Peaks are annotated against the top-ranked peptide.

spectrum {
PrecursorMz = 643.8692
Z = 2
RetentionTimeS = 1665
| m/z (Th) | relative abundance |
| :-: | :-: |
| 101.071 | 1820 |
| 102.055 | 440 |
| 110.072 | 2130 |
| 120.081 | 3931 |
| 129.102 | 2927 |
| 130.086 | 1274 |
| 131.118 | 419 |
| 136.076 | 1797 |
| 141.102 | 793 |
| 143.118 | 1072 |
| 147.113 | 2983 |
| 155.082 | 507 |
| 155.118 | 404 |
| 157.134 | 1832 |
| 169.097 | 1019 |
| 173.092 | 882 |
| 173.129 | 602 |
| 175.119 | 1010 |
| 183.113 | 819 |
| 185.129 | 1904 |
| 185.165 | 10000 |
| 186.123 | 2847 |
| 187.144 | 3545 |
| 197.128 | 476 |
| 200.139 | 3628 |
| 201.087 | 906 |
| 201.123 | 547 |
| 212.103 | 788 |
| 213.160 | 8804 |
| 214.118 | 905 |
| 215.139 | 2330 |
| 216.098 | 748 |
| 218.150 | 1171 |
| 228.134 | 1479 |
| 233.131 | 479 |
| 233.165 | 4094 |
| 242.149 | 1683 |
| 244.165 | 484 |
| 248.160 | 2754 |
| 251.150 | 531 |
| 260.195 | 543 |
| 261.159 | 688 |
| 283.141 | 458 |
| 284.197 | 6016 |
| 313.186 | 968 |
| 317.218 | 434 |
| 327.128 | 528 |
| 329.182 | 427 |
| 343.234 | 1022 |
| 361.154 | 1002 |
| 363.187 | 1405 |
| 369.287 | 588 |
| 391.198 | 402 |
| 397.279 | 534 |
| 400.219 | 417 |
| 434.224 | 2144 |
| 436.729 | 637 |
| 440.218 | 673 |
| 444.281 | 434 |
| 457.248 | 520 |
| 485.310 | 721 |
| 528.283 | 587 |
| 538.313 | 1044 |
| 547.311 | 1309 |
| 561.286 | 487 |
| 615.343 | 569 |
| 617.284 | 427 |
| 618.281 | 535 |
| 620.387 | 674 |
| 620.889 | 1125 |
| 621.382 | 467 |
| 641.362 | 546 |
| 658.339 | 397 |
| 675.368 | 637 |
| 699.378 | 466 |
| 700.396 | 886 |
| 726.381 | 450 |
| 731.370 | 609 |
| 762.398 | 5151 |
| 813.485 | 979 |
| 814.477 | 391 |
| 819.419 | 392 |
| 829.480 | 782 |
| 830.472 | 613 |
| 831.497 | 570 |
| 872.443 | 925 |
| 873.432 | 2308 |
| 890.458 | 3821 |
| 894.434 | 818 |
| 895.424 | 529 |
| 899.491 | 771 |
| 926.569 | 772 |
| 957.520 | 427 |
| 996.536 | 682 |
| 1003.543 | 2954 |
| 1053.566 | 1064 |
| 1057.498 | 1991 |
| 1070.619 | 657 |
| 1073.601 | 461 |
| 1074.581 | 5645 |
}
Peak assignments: 147.11 y1 +K, 248.16 y2 +T, 363.19 y3 +D, 434.22 y4 +A, 547.31 y5 +L, 675.37 y6 +Q, 762.40 y7 +S, 890.46 y8 +Q, 1003.54 y9 +L, 1074.58 y10 +A, 213.16 b2 +VL, 284.20 b3 +A, 397.28 b4 +L, 129.10 y1-H2O, 130.09 y1-NH3, 658.34 y6-NH3, 329.18 y6-H2O 2+, 872.44 y8-H2O, 873.43 y8-NH3, 436.73 y8-H2O 2+, 185.17 a2, 369.29 a4, 157.13 int LA-CO, 185.13 int LA, 216.10 int QS, 242.15 int LQ, 313.19 int ALQ, 400.22 int ALQS, 101.07 Q immonium
Interpretation: VLALQSQLADTK, probability 99%
Elemental formula: C56H99N15O19; Mass error: -0.2 ppm; Matched intensity: 52%; Order not fixed by the main ion series: V1-L2

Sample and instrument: Taxon: Homo sapiens. Fragmentation: HCD.